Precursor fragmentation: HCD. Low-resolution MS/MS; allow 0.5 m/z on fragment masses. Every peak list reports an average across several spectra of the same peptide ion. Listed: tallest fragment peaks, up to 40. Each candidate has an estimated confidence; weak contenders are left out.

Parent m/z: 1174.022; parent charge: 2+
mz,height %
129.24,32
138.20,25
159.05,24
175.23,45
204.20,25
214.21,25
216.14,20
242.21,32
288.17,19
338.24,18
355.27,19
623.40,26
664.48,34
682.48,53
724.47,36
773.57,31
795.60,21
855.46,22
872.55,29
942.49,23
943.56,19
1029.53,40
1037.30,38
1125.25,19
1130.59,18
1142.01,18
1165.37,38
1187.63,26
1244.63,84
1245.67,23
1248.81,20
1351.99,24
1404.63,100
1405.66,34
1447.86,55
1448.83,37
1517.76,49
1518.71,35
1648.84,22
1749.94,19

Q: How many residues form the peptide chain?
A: It has 21 residues.

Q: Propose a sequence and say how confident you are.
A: QLLENTMLC(+57.02)GGTSSMTGFEDR
Confidence: 99%
Close rivals: none found

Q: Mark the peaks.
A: y1 (175.23), a2 (214.21), b2 (242.21), b3-NH3 (338.24), b3 (355.27), y5 (623.40), b6-NH3 (682.48), y6 (724.47), y7 (855.46), y8 (942.49), b8 (943.56), y9 (1029.53), y10 (1130.59), parent-H2O 2+ (1165.37), y11 (1187.63), y12 (1244.63), y12 isotope (1245.67), y13 (1404.63), y14 (1517.76), y14 isotope (1518.71), y15 (1648.84), y16 (1749.94)

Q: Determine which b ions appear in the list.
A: b2, b3 and b8.

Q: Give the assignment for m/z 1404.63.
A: The identity of the m/z 1404.63 peak is y13: the last 13 residues (CGGTSSMTGFEDR), charge 1+.

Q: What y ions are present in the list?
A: y1, y5, y6, y7, y8, y9, y10, y11, y12, y13, y14, y15 and y16.